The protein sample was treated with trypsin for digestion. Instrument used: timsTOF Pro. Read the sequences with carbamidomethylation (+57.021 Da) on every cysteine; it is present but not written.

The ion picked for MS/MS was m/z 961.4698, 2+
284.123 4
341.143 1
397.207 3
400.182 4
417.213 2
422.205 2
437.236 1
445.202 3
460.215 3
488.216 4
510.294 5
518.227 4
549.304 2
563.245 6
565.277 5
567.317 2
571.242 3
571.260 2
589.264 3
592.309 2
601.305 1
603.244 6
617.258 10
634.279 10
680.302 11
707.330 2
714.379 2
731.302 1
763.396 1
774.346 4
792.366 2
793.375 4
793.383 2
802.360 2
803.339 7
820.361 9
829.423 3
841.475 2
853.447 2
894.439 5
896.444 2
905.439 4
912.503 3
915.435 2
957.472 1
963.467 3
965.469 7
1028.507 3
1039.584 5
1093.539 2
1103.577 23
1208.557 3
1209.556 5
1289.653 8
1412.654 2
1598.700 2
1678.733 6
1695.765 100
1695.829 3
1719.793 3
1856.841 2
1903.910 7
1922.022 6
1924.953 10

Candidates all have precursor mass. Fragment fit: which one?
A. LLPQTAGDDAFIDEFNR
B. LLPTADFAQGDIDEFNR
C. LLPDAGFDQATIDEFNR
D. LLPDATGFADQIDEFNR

C fits best.

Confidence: secure
Interpreted peaks:
mz,ion
284.123,PDA internal
397.207,LPDA internal
488.216,PDAGF internal
510.294,b5
549.304,b6-H2O
565.277,y4
567.317,b6
603.244,PDAGFD internal
680.302,y5
714.379,b7
793.383,y6
829.423,b8
894.439,y7
957.472,b9
965.469,y8
1028.507,b10
1093.539,y9
1208.557,y10
1209.556,y10 isotope
1412.654,y12
1598.700,y14
1678.733,y15-NH3
1695.765,y15